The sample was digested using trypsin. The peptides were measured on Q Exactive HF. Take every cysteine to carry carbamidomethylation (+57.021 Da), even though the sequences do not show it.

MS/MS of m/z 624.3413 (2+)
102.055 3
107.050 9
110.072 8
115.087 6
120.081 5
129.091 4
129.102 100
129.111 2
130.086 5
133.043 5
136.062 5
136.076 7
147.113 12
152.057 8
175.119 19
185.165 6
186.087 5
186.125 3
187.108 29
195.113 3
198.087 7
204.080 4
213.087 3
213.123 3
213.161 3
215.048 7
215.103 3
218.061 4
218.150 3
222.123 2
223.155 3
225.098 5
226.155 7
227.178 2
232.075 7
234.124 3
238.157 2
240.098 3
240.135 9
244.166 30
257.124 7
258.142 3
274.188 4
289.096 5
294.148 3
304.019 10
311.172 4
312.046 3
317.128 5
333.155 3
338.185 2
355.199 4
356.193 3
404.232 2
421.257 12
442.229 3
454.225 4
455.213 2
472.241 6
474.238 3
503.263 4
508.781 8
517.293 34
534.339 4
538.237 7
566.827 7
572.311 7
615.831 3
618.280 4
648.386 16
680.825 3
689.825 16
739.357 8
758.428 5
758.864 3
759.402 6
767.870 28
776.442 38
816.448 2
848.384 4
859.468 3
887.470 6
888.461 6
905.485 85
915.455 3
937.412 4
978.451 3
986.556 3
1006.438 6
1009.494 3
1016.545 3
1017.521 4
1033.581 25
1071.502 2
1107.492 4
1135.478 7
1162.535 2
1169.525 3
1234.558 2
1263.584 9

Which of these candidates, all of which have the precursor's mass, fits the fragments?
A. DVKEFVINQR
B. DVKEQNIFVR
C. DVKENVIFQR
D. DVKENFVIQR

Option B, DVKEQNIFVR.

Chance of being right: 0.99
Fragment ions:
175.119	y1
274.188	y2
421.257	y3
534.339	y4
648.386	y5
776.442	y6
905.485	y7
1033.581	y8
517.293	y8^2+
566.827	y9^2+
215.103	b2
472.241	b4
404.232	y3-NH3
887.470	y7-H2O
888.461	y7-NH3
1016.545	y8-NH3
508.781	y8-NH3^2+
454.225	b4-H2O
455.213	b4-NH3
187.108	a2
615.831	prec-NH3^2+
356.193	int. QNI
503.263	int. QNIF
102.055	imm(E)
120.081	imm(F)